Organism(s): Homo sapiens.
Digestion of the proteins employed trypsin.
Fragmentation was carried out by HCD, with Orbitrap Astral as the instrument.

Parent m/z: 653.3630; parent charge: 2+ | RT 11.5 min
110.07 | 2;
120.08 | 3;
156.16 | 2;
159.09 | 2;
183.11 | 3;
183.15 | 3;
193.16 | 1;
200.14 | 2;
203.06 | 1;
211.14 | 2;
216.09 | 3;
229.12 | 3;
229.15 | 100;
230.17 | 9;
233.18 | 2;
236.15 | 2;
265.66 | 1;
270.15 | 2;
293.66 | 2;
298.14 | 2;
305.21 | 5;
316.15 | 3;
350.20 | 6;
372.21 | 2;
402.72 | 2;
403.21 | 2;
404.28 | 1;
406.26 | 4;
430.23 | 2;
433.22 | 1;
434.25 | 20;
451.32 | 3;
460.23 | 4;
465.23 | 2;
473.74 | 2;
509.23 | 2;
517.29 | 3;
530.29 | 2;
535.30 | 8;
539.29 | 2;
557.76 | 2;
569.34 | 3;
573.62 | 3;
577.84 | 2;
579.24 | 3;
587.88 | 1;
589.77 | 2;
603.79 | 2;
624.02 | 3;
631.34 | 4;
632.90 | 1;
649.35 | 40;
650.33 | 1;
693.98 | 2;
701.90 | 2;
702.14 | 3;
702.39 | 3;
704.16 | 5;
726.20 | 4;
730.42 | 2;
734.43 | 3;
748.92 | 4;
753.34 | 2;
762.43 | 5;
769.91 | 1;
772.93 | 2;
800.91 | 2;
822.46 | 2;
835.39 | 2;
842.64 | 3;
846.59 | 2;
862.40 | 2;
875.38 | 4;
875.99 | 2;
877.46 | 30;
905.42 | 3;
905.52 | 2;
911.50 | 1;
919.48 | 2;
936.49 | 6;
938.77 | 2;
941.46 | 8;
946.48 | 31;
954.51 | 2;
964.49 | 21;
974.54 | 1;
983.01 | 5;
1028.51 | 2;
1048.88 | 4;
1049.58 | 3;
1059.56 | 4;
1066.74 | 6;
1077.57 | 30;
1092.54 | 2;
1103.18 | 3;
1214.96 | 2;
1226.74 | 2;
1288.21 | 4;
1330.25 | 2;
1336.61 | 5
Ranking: {"[TMTpro]-ETNLDSLPL": "99%"}
Calculated mass: 1304.7148 Da
Precursor error: -2.6 ppm
Backbone bonds with an ion: 7 of 8
Protein: Vimentin (VIM, P08670)
Location: 425-433
Taxon: Homo sapiens
Cleavage: one end was not made by the enzyme
Order not shown by the fragments: P8-L9
Annotated peaks:
ion	m/z
y2	229.15
b3	649.35
b6-H2O	946.48
b7	1077.57
b5	877.46
b6	964.49
b1	434.25
b2	535.30
a6	936.49
b4	762.43
intact tag	305.21
b7-H2O	1059.56
b3-H2O	631.34
a1	406.26
b2-H2O	517.29
a7	1049.58
a4	734.43
LDS internal	316.15
LD internal	229.12
y2-H2O	211.14
LDS-H2O internal	298.14
DS internal	203.06